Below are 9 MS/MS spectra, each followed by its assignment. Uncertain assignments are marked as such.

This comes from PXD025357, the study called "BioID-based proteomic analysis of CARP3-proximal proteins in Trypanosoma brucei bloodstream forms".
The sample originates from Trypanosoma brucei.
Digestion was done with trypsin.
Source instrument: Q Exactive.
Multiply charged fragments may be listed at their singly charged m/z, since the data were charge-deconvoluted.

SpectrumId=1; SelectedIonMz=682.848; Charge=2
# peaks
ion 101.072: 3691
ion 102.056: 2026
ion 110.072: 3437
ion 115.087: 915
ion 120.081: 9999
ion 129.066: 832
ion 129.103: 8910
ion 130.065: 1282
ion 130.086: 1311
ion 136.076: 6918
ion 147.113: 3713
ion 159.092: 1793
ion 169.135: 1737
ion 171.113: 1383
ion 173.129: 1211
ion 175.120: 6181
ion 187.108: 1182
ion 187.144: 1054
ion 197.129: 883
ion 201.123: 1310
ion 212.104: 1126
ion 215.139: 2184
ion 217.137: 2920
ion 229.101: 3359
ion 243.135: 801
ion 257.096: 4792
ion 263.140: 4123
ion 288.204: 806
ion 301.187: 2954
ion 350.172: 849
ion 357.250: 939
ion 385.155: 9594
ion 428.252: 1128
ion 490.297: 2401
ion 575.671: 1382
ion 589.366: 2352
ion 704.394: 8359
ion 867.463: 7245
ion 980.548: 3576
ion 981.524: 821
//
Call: C[Pyro-carbamidomethyl]LQLYDVTTLR
Reliability: moderate
Peak assignments: imm Q = 101.072, imm Y = 136.076, int. VT-CO = 173.129, y1 = 175.120, int. TL-CO = 187.144, int. TL-H2O = 197.129, int. VT = 201.123, int. TL = 215.139, a2 = 229.101, b2 = 257.096, y2 = 288.204, b3 = 385.155, y4 = 490.297, y5 = 589.366, y6 = 704.394, y7 = 867.463, y8 = 980.548

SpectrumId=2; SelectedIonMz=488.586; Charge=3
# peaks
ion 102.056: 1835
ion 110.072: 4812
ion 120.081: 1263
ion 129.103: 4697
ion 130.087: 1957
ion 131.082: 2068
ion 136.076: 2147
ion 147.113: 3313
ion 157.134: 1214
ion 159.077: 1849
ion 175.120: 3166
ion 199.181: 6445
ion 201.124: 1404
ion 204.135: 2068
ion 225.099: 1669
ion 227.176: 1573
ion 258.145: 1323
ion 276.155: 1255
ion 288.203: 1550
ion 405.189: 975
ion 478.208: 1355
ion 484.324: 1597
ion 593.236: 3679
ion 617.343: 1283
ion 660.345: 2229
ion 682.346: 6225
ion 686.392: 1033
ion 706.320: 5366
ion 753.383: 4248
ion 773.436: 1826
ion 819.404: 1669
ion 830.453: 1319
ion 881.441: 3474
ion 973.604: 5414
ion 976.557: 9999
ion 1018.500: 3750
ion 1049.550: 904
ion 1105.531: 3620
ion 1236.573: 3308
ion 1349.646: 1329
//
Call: IIMSHQAPHLC[Carbamidomethyl]R via the M+1 peak
Reliability: very strong
Modified residues: carbamidomethylation on C11
Theoretical neutral mass: 1461.7333 Da
Protein match: Glycerol-3-phosphate dehydrogenase (Tb11.02.5280, Q384S7)
Peak assignments: imm H = 110.072, y1 = 175.120, a2 = 199.181, b2 = 227.176, y5 = 682.346, y6 = 753.383, y7 = 881.441, y8 = 1018.500, y9 = 1105.531, y10 = 1236.573, y11 = 1349.646

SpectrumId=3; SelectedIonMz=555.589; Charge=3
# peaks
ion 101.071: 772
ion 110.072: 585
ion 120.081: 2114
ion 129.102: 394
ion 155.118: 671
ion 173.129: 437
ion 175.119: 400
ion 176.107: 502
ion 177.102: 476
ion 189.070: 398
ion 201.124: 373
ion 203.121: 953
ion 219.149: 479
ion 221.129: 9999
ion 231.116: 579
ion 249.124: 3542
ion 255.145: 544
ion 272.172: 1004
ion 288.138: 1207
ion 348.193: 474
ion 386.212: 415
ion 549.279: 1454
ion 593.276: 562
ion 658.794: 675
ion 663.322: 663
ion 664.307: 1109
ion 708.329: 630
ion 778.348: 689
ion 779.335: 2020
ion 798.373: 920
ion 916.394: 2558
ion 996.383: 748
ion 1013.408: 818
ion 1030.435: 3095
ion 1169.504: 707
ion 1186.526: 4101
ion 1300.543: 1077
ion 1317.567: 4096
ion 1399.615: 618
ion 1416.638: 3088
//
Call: TFVMGVNHN[Deamidated]DYNPR
Reliability: very strong
Modified residues: deamidation on N9
Theoretical neutral mass: 1663.7413 Da
Peak assignments: imm H = 110.072, imm F = 120.081, y1 = 175.119, int. MG = 189.070, a2 = 221.129, b2-H2O = 231.116, b2 = 249.124, y2-NH3 = 255.145, y2 = 272.172, int. VMG = 288.138, b3 = 348.193, y3 = 386.212, y4 = 549.279, y5 = 664.307, y6 = 779.335, y7 = 916.394, y8-NH3 = 1013.408, y8 = 1030.435, y10-NH3 = 1169.504, y10 = 1186.526, y11-NH3 = 1300.543, y11 = 1317.567, y12-NH3 = 1399.615, y12 = 1416.638

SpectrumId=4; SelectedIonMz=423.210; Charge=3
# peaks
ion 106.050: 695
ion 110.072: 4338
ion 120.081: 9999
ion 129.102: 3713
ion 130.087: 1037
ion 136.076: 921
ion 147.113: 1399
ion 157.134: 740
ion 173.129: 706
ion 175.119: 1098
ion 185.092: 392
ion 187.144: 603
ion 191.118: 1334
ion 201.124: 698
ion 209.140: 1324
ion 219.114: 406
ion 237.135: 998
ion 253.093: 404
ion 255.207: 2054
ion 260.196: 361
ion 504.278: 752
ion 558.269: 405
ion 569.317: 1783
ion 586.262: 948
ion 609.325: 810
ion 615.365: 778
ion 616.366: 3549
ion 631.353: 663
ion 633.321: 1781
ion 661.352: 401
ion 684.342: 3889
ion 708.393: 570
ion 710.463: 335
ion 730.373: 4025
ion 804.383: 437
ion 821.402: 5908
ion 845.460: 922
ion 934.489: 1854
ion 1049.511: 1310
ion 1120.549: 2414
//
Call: FADLHDTH[Carbamidomethyl]VR
Reliability: moderate
Peak assignments: imm H = 110.072, imm F = 120.081, y1 = 175.119, a2 = 191.118, b2 = 219.114, int. HD = 253.093, y4 = 569.317, y5 = 684.342, y6-NH3 = 804.383, y6 = 821.402, y7 = 934.489, y8 = 1049.511, y9 = 1120.549

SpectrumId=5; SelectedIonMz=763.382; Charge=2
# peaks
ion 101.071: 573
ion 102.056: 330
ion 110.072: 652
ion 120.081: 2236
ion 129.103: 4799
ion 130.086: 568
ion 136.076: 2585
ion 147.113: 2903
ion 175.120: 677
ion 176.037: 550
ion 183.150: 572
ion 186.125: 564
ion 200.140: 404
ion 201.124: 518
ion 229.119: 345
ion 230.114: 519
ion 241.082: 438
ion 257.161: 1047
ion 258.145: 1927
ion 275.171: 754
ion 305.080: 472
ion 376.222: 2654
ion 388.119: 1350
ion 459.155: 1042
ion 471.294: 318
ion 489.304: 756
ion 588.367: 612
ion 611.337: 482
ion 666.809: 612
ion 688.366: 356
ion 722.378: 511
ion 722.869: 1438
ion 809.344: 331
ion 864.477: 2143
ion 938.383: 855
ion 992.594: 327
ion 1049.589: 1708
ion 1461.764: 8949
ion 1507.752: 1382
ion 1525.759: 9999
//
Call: [Formyl]-M[Oxidation]ETAGKFEVLTQK
Reliability: strong
Modified residues: formylation on the N-terminus and oxidation on M1
Theoretical neutral mass: 1524.7494 Da
Protein match: Variant surface glycoprotein MITAT 1.2 (P26332)
Peak assignments: imm Q = 101.071, imm E = 102.056, imm F = 120.081, y1-H2O = 129.103, y1-NH3 = 130.086, y1 = 147.113, b1 = 176.037, int. TAG = 230.114, b2-CH4SO = 241.082, y2-H2O = 257.161, y2-NH3 = 258.145, y2 = 275.171, b2 = 305.080, y3 = 376.222, b3-H2O = 388.119, b4-H2O = 459.155, y4-H2O = 471.294, y4 = 489.304, y5 = 588.367, y11^2+ = 611.337, b7 = 809.344, y7 = 864.477, b8 = 938.383, y8 = 992.594, y9 = 1049.589, precursor = 1525.759

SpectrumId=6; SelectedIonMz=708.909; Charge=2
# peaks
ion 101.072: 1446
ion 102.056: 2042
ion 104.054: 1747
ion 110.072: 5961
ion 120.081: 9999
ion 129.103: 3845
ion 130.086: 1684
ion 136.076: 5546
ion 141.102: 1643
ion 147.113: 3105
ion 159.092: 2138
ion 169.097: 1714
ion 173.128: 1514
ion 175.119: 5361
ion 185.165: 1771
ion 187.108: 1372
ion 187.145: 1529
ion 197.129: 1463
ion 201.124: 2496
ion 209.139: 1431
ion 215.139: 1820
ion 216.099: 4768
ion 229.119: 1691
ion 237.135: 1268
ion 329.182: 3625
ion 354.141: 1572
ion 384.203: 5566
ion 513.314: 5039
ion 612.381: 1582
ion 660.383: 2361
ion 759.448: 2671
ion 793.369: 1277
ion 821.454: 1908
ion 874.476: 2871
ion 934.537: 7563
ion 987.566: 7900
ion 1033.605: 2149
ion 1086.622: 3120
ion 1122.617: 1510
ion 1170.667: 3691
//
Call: NTLVLDVFPQLR via the M+2 peak
Reliability: very strong
Modified residues: none
Theoretical neutral mass: 1413.7980 Da
Protein match: Telomerase-associated protein, putative (Tb07.29K4.430, Q57VS9)
Peak assignments: imm Q = 101.072, imm F = 120.081, y1 = 175.119, b2 = 216.099, b3 = 329.182, y4 = 513.314, y5 = 660.383, y6 = 759.448, y7 = 874.476, y8 = 987.566, y9 = 1086.622

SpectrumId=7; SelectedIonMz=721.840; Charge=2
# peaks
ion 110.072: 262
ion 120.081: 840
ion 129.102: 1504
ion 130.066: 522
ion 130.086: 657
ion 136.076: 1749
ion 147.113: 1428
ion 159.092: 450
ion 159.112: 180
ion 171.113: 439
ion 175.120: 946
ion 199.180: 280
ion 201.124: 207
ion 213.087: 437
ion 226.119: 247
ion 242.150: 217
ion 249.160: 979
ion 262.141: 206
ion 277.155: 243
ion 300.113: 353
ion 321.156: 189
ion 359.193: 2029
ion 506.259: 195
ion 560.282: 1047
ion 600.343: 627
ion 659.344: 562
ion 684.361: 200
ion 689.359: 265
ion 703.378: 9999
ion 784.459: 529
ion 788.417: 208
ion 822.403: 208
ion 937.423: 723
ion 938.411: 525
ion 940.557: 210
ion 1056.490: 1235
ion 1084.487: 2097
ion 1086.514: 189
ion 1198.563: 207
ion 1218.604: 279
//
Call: C[Pyro-carbamidomethyl]RPGEPSVAFPDK
Reliability: very weak
Peak assignments: imm F = 120.081, y1-H2O = 129.102, y1-NH3 = 130.086, y1 = 147.113, y2 = 262.141, b2 = 300.113, y3 = 359.193, y4 = 506.259, y6-NH3 = 659.344, b9 = 937.423, a10 = 1056.490, b10 = 1084.487

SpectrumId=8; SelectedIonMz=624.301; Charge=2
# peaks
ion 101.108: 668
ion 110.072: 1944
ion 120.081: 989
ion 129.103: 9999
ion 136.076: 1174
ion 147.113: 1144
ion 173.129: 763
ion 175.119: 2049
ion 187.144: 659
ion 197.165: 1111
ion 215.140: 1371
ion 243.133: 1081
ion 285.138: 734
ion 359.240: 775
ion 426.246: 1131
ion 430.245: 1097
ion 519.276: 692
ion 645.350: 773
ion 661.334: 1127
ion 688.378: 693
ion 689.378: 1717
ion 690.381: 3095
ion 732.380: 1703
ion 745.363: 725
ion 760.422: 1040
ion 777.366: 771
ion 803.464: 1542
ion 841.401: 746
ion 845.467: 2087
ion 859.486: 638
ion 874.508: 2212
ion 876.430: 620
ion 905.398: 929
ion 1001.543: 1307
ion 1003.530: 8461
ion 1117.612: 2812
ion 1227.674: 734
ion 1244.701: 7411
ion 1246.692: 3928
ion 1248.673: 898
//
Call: ELVC[Carbamidomethyl]ATM[Oxidation]PGPR via the M+1 peak
Reliability: moderate
Peak assignments: y1 = 175.119, a2 = 215.140, b2 = 243.133, y4 = 426.246, y7 = 745.363, y8-CH4SO = 841.401, y8 = 905.398

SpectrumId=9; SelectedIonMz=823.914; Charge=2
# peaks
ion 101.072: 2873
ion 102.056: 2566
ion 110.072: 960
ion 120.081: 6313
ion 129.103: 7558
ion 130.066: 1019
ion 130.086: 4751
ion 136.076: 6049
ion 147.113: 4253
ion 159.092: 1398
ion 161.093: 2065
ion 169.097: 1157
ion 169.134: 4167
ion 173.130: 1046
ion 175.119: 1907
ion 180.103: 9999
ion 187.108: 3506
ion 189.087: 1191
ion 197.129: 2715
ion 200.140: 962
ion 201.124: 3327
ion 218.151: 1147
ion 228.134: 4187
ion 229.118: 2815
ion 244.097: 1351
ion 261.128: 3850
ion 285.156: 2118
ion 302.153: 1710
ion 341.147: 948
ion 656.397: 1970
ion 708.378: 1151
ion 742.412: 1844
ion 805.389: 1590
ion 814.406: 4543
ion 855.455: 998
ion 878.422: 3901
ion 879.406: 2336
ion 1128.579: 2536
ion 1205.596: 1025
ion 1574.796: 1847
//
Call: IM[Oxidation]QESADIYTFIAK via the M+1 peak
Reliability: moderate
Peak assignments: imm Q = 101.072, imm E = 102.056, imm F = 120.081, y1-H2O = 129.103, y1-NH3 = 130.086, imm Y = 136.076, y1 = 147.113, b2-CH4SO = 197.129, y2-H2O = 200.140, y2-NH3 = 201.124, y2 = 218.151, b2 = 261.128, y6 = 742.412, precursor-H2O^2+ = 814.406, y10 = 1128.579